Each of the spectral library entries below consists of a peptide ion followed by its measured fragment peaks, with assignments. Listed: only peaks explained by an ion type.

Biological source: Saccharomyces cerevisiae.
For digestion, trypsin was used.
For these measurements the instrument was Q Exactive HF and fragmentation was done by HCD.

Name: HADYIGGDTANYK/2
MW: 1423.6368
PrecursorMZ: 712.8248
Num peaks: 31
110.072 100 imm. H
129.102 42 y(1)-H2O+
130.086 17 y(1)-NH3+
136.076 43 imm. Y
147.113 38 y(1)+
181.108 36 a(2)+
209.103 80 b(2)+
249.160 24 internal YI-CO
277.155 20 internal YI
306.119 23 b(3)-H2O+
310.176 21 y(2)+
324.130 24 b(3)+
407.193 7 y(3)-NH3+
424.219 17 y(3)+
459.197 8 a(4)+
487.193 25 b(4)+
495.258 8 y(4)+
572.282 9 a(5)+
596.305 18 y(5)+
600.277 19 b(5)+
657.305 5 b(6)+
768.349 6 y(7)+
825.373 31 y(8)+
829.346 9 b(8)+
930.384 5 b(9)+
938.455 13 y(9)+
1001.435 9 b(10)+
1101.523 12 y(10)+
1115.477 11 b(11)+
1216.547 21 y(11)+
1287.588 14 y(12)+
Probability correct: 99%

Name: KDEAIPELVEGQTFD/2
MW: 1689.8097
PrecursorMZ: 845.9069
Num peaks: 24
101.071 23 imm. Q
102.055 17 imm. E
120.081 99 imm. F
226.119 19 b(2)-H2O+
227.103 43 b(2)-NH3+
244.131 40 b(2)+
269.125 12 internal GQT-H2O
281.114 30 y(2)+
282.181 50 internal AIP
287.136 12 internal GQT
316.117 19 internal DEA
340.187 43 internal IPE
356.145 12 b(3)-NH3+
373.177 13 b(3)+
439.258 21 internal PELV
444.210 23 b(4)+
529.300 43 a(5)+
539.286 15 b(5)-H2O+
557.294 100 b(5)+
568.302 25 internal PELVE
878.460 35 b(8)-H2O+
896.474 16 b(8)+
995.545 15 b(9)+
1134.525 15 y(10)+
Probability correct: 90%

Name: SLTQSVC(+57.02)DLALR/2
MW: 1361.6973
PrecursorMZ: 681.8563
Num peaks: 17
101.071 26 imm. Q
133.043 20 imm. C(cam)
173.129 100 a(2)+
175.120 45 y(1)+
183.113 20 b(2)-H2O+
201.124 94 b(2)+
284.160 18 b(3)-H2O+
359.240 16 y(3)+
460.184 12 internal C(+57.02)DLA
472.325 28 y(4)+
522.271 12 y(9)-H2O++
587.354 13 y(5)+
747.383 55 y(6)+
846.454 29 y(7)+
933.484 79 y(8)+
1061.545 21 y(9)+
1162.595 21 y(10)+
Probability correct: 99%

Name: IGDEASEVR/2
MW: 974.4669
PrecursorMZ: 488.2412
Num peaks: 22
143.118 7 a(2)+
158.092 2 y(1)-NH3+
159.076 1 internal AS
171.113 10 b(2)+
173.055 3 internal GD
175.119 11 y(1)+
201.086 2 internal EA
217.083 3 internal SE
245.079 4 internal DE
257.160 2 y(2)-NH3+
274.187 13 y(2)+
286.139 8 b(3)+
302.098 4 internal GDE
387.189 2 internal ASEV
403.231 3 y(3)+
490.263 18 y(4)+
561.299 28 y(5)+
672.330 4 y(6)-H2O+
690.342 25 y(6)+
805.366 32 y(7)+
844.376 6 y(8)-H2O+
862.389 100 y(8)+
Probability correct: 99%